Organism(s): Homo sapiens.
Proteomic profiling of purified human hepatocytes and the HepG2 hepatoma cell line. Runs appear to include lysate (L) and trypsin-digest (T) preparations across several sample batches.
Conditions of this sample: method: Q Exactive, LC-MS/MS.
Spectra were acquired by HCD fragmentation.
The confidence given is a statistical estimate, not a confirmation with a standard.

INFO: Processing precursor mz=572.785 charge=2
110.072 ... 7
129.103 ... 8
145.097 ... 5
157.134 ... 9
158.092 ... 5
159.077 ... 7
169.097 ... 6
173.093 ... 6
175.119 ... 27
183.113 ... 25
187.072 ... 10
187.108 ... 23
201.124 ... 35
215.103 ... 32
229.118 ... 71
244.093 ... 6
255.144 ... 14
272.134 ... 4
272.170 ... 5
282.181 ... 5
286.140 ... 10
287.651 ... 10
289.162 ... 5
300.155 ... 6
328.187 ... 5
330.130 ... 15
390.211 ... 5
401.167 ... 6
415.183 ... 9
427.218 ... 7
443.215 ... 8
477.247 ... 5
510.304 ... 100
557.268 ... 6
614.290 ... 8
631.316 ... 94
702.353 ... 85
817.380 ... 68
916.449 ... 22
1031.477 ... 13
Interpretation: LDVDAGPSTNR (99%)
Modified residues: none
Formula: C46H77N15O19
Calculated monoisotopic mass: 1143.5520 Da
Intensity explained: 73%
Order not fixed by the main ion series: none
Annotation:
y1-NH3	158.09
int DA-CO	159.08
y1	175.12
int DA	187.07
int DV-CO	187.11
a2	201.12
int DV	215.10
b2	229.12
int DAG	244.09
y2-NH3	272.13
int VDA	286.14
y5++	287.65
y2	289.16
b3	328.19
int DVD	330.13
y3	390.21
int DVDA	401.17
b4	443.22
y4	477.25
y5-NH3	557.27
y6-NH3	614.29
y6	631.32
y7	702.35
y8	817.38
y9	916.45
y10	1031.48